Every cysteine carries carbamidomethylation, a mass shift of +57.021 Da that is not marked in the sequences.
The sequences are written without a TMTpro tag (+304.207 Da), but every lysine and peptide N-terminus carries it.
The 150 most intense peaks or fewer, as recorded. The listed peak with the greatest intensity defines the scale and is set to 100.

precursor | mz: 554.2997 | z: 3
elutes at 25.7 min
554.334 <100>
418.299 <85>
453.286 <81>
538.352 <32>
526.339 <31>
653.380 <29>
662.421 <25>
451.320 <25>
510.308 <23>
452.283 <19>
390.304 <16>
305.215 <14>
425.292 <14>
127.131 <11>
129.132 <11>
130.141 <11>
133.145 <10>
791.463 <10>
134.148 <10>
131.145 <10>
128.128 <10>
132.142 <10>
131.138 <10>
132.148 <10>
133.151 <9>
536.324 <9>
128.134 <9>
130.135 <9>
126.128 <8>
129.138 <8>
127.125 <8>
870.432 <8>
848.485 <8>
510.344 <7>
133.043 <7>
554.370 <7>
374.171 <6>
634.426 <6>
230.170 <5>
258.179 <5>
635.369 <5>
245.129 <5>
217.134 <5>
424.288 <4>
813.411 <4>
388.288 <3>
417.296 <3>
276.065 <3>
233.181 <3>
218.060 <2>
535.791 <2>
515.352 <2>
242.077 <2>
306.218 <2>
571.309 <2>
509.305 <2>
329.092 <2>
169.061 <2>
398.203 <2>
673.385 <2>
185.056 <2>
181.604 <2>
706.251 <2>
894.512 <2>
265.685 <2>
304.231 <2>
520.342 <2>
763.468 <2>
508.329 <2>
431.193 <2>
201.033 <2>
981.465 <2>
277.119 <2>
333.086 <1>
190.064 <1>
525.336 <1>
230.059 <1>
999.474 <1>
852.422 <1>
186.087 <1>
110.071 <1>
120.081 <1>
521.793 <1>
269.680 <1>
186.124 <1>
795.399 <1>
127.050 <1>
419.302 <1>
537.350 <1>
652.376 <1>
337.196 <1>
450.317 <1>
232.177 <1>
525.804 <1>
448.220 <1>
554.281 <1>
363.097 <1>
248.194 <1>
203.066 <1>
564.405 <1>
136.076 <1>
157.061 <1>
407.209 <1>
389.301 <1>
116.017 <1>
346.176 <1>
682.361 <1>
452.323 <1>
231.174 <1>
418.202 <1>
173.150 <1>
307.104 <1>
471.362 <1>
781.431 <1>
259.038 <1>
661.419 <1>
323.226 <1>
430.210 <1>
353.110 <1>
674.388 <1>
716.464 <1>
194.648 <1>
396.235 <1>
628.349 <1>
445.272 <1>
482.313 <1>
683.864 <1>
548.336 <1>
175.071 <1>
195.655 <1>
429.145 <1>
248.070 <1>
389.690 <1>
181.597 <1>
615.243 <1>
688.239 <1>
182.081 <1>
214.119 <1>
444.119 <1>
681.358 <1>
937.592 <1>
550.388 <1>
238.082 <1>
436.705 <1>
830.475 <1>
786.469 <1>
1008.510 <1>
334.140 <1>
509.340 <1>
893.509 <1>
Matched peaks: imm(F) at 120.081, reporter at 126.128, reporter at 127.125, reporter at 127.131, reporter at 128.128, reporter at 128.134, reporter at 129.132, reporter at 129.138, reporter at 130.135, reporter at 130.141, reporter at 131.138, reporter at 131.145, reporter at 132.142, reporter at 132.148, imm(C(cam)) at 133.043, reporter at 133.145, reporter at 133.151, reporter at 134.148, DS-28 internal at 175.071, DS-18 internal at 185.056, GC-28 internal at 190.064, DS internal at 203.066, PF-28 internal at 217.134, GC internal at 218.060, PF internal at 245.129, CD-28 internal at 248.070, y(2)(2+) at 269.680, CD internal at 276.065, FE internal at 277.119, whole tag at 305.215, whole tag 13C at 306.218, GCD internal at 333.086, FEG internal at 334.140, CDS internal at 363.097, PFE internal at 374.171, a(1) at 390.304, y(4)-18(2+) at 398.203, y(4)(2+) at 407.209, b(1) at 418.299, b(1) 13C at 419.302, PFEG internal at 431.193, y(1) at 451.320, y(1) 13C at 452.323, b(2) at 515.352, y(2)-18 at 520.342, y(2) at 538.352, a(3) at 634.426, y(3)-18 at 635.369, y(3) at 653.380, b(3) at 662.421, PFEGCD internal at 706.251, a(4) at 763.468, b(4) at 791.463, y(4)-18 at 795.399, y(4) at 813.411, b(5)-18 at 830.475, b(5) at 848.485, y(5)-18 at 852.422, y(5) at 870.432, y(6)-18 at 981.465, y(6) at 999.474, b(6) at 1008.510
Candidate sequences:
1) IPFEGCDSK (99%)
Calculated mass: 1659.8787 Da; Precursor error: -0.9 ppm; Bond coverage: 8 of 8; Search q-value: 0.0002; Protein: Mixed lineage kinase domain-like protein (Mlkl, Q9D2Y4); Location: 397-405; Precursor neutral mass: 1659.877 Da

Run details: Sample organism: Mus musculus. Sample details: multiplex: pooled TMTpro-16plex channels of mixed experimental conditions. Digested with trypsin. Instrument: Orbitrap Eclipse, HCD.